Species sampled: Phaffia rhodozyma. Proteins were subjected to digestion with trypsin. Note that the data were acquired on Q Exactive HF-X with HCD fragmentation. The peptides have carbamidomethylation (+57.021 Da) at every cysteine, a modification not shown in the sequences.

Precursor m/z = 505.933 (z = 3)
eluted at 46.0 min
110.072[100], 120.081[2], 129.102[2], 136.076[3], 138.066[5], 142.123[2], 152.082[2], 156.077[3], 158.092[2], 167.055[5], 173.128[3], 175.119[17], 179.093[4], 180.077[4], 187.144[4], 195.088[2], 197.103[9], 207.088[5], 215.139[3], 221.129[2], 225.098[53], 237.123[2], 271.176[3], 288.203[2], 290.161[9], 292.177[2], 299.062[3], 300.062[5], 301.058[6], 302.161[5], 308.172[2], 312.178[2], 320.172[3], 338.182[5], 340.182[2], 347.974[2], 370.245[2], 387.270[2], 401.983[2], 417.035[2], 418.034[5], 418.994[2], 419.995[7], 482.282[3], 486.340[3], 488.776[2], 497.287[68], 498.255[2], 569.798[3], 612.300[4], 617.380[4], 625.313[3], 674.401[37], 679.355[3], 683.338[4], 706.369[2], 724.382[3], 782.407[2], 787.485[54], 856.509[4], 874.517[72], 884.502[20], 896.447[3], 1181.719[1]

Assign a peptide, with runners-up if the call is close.
ITYK(gg)NVANWHR
Estimated confidence: 0.99

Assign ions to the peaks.
110.072	imm. H
175.119	y1
302.161	b4-NH3++
683.338	y5
187.144	a2
612.300	y4
136.076	imm. Y
896.447	y7
569.798	y8++
215.139	b2
312.178	y2
158.092	y1-NH3
782.407	y6
498.255	y3
Another precursor seems to contribute: HSIGMVVIR [z=2] - b2 225.098, y2 288.203, b3 338.182, y3 387.270, y4 486.340, y5 617.380, b6 625.313, y6 674.401, b7 724.382, y7 787.485, y8 874.517